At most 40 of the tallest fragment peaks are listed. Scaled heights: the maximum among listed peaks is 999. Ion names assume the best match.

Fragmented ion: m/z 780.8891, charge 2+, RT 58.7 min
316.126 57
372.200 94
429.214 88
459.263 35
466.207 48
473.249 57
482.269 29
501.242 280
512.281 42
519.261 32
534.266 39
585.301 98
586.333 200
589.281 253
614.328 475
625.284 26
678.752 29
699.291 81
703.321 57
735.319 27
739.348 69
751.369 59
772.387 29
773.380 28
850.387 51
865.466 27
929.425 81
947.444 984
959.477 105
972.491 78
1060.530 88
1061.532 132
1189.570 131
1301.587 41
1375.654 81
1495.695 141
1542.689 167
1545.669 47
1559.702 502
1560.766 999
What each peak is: y5 (589.281), y6 (703.321), y7 (850.387), y8 (947.444), y9 (1060.530), y10 (1189.570), y11 (1375.654), b3 (372.200), b4 (501.242), b5 (614.328), b8 (972.491), y8-H2O (929.425), a4 (473.249), a5 (586.333), precursor (1560.766), internal WE (316.126), internal WEI (429.214)
Peptide call: GKWEIPFNPEDTK - 99%
Mass error: +1.0 ppm; Share of listed intensity explained: 69%; Cleavages seen: 7 of 12; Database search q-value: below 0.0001; Precursor neutral mass: 1559.764 Da; Stretches of unproven order: G1-K2, P9-K13

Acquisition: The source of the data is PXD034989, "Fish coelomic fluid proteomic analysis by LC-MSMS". Protein digestion was performed with trypsin. Instrument used: timsTOF Pro.